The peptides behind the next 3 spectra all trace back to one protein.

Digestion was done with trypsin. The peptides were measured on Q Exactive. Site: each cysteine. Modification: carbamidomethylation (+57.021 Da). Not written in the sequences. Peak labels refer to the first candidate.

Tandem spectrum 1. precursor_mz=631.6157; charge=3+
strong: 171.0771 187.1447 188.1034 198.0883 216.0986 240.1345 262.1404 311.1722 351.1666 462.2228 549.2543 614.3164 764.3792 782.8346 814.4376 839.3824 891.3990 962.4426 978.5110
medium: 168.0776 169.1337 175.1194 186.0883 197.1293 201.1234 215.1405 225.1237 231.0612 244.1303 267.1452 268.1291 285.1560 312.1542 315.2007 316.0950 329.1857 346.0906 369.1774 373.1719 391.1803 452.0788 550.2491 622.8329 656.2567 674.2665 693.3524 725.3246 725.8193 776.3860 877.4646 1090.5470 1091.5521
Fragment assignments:
mz,ion
262.1404,y2 +DK
391.1803,y3 +E
462.2228,y4 +A
549.2543,y5 +S
776.3860,y7 +NI
891.3990,y8 +D
962.4426,y9 +A
1090.5470,y10 +K
725.3246,y13^2 +DDE
782.8346,y14^2 +D
839.3824,y15^2 +L
216.0986,b2 +NT
329.1857,b3 +L
674.2665,b6 +DDD
244.1303,y2-H2O
373.1719,y3-H2O
198.0883,b2-H2O
311.1722,b3-H2O
312.1542,b3-NH3
656.2567,b6-H2O
188.1034,a2
187.1447,int(TL-CO)
197.1293,int(TL-H2O)
201.1234,int(IS)
215.1405,int(TL)
231.0612,int(DD)
346.0906,int(DDD)
1091.5521,y10 iso1
Top hit: NTLDDDEKADNISAEDK [0.99]

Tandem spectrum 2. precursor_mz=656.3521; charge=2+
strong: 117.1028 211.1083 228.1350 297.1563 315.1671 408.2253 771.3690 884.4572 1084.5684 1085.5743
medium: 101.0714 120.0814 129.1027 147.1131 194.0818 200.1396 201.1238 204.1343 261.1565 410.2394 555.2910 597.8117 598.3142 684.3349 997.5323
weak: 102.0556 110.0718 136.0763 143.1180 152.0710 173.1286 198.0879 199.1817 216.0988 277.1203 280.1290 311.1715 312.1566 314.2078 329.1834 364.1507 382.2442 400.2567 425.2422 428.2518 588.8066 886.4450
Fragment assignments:
mz,ion
147.1131,y1 +K
204.1343,y2 +G
261.1565,y3 +G
408.2253,y4 +F
555.2910,y5 +F
684.3349,y6 +E
771.3690,y7 +S
884.4572,y8 +I
997.5323,y9 +L
1084.5684,y10 +S
228.1350,b2 +VQ
315.1671,b3 +S
428.2518,b4 +L
129.1027,y1-H2O
597.8117,y11-H2O^2
211.1083,b2-NH3
297.1563,b3-H2O
410.2394,b4-H2O
200.1396,a2
400.2567,a4
173.1286,int(SL-CO)
198.0879,int(QS-H2O)
201.1238,int(SL)
216.0988,int(QS)
277.1203,int(EF)
311.1715,int(QSL-H2O)
314.2078,int(SLI)
329.1834,int(QSL)
364.1507,int(SEF)
101.0714,Q immonium
102.0556,E immonium
120.0814,F immonium
598.3142,y11-H2O^2 iso1
1085.5743,y10 iso1
Top hit: VQSLISEFFGGK [0.99]

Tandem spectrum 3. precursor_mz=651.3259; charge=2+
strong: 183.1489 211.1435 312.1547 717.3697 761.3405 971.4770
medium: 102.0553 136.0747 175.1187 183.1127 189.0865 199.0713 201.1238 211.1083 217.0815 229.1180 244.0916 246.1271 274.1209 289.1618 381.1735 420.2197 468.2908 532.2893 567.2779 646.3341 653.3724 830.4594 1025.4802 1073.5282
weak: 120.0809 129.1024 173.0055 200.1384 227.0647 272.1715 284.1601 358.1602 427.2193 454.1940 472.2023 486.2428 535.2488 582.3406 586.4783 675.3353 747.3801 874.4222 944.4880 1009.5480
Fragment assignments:
mz,ion
175.1187,y1 +R
532.2893,y4 +PIM[+15.9949]
646.3341,y5 +N
717.3697,y6 +A
830.4594,y7 +I
944.4880,y8 +N
229.1180,b2 +EV
358.1602,b3 +E
472.2023,b4 +N
468.2908,y4-CH4SO
653.3724,y6-CH4SO
211.1083,b2-H2O
454.1940,b4-H2O
567.2779,b5-H2O
102.0553,a1
201.1238,a2
Top hit: EVENIANPIM[+15.9949]R [0.90]
Likely also present: DTIPIPEDGSTR, charge 2, m/z 650.82; its peaks: b2 217.0815, y4 420.2197, b4 427.2193, y5 535.2488, y7 761.3405, y8 874.4222, y9 971.4770, b10 1025.4802

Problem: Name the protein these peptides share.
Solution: Heat shock protein/chaperone (hsp70_4, B8BWB9, Thalassiosira pseudonana).

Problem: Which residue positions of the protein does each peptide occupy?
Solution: VQSLISEFFGGK (359-370), NTLDDDEKADNISAEDK (564-580), EVENIANPIMR (611-621).

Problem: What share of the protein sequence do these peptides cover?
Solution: Of 644 residues, they cover 40 (6%).